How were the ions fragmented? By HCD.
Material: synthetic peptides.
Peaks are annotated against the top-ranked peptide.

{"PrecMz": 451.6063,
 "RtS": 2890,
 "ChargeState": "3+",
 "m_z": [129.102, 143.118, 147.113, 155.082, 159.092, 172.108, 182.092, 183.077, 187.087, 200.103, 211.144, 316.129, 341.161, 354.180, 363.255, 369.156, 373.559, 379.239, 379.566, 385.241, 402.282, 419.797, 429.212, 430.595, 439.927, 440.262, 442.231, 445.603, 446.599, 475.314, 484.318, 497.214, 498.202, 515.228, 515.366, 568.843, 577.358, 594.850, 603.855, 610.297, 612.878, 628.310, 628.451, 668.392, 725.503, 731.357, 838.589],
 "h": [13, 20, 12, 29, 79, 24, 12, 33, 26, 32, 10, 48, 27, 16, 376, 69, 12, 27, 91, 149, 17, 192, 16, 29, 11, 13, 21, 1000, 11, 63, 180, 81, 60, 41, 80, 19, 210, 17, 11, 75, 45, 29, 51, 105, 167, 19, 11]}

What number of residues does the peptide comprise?
Its length is 11 residues.

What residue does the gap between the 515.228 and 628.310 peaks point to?
A residue mass of 113.084, that of leucine or isoleucine (L/I), matches the observed gap of 113.082.

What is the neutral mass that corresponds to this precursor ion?
(m/z − 1.00728) × 3 = 1351.797 Da.

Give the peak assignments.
{"147.11": "y1", "402.28": "y3", "515.37": "y4", "628.45": "y5", "725.50": "y6", "363.26": "y6(2+)", "838.59": "y7", "419.80": "y7(2+)", "484.32": "y8(2+)", "577.36": "y9(2+)", "385.24": "y9(3+)", "612.88": "y10(2+)", "200.10": "b2", "515.23": "b4", "628.31": "b5", "603.86": "b10(2+)", "129.10": "y1-H2O", "475.31": "y8-H2O(2+)", "568.84": "y9-NH3(2+)", "182.09": "b2-H2O", "183.08": "b2-NH3", "369.16": "b3-NH3", "497.21": "b4-H2O", "498.20": "b4-NH3", "610.30": "b5-H2O", "594.85": "b10-H2O(2+)", "172.11": "a2", "445.60": "precursor-H2O(3+)", "211.14": "LP internal", "316.13": "WE internal", "429.21": "WEL internal", "159.09": "W immonium"}

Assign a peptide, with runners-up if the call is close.
QAWELPLLRVK
Probability: 99%
Could also be: none